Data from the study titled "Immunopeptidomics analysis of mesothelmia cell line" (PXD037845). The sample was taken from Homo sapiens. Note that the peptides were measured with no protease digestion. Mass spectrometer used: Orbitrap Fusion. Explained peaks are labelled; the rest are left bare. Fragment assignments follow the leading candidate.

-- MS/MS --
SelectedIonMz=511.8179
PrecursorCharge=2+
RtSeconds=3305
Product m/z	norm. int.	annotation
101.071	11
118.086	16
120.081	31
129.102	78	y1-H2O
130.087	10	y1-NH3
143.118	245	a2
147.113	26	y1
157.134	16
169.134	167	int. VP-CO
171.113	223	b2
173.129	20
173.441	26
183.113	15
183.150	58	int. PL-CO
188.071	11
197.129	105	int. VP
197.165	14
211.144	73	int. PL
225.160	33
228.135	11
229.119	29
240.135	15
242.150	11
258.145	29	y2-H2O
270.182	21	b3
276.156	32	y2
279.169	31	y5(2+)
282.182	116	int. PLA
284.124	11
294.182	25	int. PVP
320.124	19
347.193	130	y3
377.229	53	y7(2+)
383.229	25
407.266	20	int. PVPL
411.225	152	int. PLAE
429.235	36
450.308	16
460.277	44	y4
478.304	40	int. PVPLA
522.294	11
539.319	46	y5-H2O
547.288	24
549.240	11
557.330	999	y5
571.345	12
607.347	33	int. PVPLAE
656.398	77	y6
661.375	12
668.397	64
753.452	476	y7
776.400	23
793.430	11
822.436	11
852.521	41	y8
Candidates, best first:
* GIVPVPLAEK | 99%
Mods: none
Monoisotopic mass: 1021.6172 Da
Matched intensity: 86%
Taxon: Homo sapiens